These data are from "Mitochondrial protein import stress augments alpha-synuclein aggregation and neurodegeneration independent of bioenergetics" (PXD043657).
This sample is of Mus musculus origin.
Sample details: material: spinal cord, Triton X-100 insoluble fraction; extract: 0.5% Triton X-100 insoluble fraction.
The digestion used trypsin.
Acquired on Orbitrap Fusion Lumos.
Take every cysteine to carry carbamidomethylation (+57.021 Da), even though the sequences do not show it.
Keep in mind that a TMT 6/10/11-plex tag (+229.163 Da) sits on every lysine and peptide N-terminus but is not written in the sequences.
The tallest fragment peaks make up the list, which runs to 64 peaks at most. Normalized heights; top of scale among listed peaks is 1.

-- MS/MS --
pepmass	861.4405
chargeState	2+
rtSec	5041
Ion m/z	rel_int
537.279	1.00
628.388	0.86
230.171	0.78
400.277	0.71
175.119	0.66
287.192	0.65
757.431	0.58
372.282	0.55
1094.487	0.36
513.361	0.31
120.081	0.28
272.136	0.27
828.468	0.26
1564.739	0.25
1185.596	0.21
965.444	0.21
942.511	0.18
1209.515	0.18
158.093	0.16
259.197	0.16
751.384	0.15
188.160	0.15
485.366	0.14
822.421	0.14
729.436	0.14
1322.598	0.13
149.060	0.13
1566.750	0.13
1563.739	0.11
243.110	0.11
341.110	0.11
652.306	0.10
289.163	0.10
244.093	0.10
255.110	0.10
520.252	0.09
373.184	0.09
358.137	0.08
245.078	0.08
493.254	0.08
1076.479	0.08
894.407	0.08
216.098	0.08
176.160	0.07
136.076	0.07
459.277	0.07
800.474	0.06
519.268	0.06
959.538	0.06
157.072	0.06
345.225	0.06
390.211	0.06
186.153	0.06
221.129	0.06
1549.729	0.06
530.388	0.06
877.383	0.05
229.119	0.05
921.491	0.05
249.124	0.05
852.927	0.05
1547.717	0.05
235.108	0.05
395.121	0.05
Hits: {"GLIDEANQDFTNR": "firm, 99%"}
Calculated mass: 1720.8583 Da
Bonds covered: 12 of 12
Protein match: Fibrinogen alpha chain (Fga, E9PV24)
Protein's organism: Mus musculus
Residues whose order the peaks leave open: none
Marked peaks: 120.08 -> immonium F | 158.09 -> y1-17 | 175.12 -> y1 | 216.10 -> int TN | 221.13 -> int FT-28 | 229.12 -> int ID | 230.17 -> intact tag | 243.11 -> int NQ | 244.09 -> int QD | 245.08 -> int DE | 249.12 -> int FT | 259.20 -> a1 | 272.14 -> y2-17 | 287.19 -> b1 | 289.16 -> y2 | 358.14 -> int NQD | 372.28 -> a2 | 373.18 -> y3-17 | 390.21 -> y3 | 400.28 -> b2 | 485.37 -> a3 | 513.36 -> b3 | 519.27 -> y4-18 | 520.25 -> y4-17 | 537.28 -> y4 | 628.39 -> b4 | 652.31 -> y5 | 729.44 -> a5 | 757.43 -> b5 | 800.47 -> a6 | 828.47 -> b6 | 852.93 -> prec-17(2+) | 877.38 -> y7-17 | 894.41 -> y7 | 942.51 -> b7 | 965.44 -> y8 | 1076.48 -> y9-18 | 1094.49 -> y9 | 1185.60 -> b9 | 1209.52 -> y10 | 1322.60 -> y11